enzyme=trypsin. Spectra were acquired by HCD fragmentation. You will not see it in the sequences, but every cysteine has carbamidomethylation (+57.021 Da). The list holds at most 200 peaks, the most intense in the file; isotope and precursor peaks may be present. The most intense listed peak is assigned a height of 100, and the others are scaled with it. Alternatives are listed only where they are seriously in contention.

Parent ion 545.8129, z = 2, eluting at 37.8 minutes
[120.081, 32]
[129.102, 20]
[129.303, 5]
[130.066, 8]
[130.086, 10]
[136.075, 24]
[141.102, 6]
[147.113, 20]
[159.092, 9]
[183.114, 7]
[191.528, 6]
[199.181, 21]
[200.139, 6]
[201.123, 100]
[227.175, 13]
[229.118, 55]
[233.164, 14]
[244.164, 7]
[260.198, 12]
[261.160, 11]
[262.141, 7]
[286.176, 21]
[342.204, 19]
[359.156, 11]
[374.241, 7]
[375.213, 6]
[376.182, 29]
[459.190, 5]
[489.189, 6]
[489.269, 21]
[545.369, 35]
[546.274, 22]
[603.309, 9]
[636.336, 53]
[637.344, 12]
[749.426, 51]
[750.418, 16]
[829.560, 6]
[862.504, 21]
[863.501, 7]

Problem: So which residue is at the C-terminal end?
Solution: Lysine [K].

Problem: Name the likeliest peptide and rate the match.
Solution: DLIIFLNDK
Reliability: 0.99

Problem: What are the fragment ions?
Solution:
147.11 → y1
262.14 → y2
376.18 → y3
489.27 → y4
636.34 → y5
749.43 → y6
375.21 → y6 2+
862.50 → y7
229.12 → b2
342.20 → b3
129.10 → y1-H2O
130.09 → y1-NH3
359.16 → y3-NH3
201.12 → a2
199.18 → internal LI-CO
227.18 → internal LI
233.16 → internal IF-CO
261.16 → internal IF
120.08 → imm(F)
637.34 → y5 13C
863.50 → y7 13C

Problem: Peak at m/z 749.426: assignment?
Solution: For m/z 749.426, the assignment is y6: the last 6 residues (IFLNDK), charge 1+.

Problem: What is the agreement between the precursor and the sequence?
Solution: The calculated value is m/z 545.8108, and the resulting error is +3.9 ppm.

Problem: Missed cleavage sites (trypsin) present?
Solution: None were missed.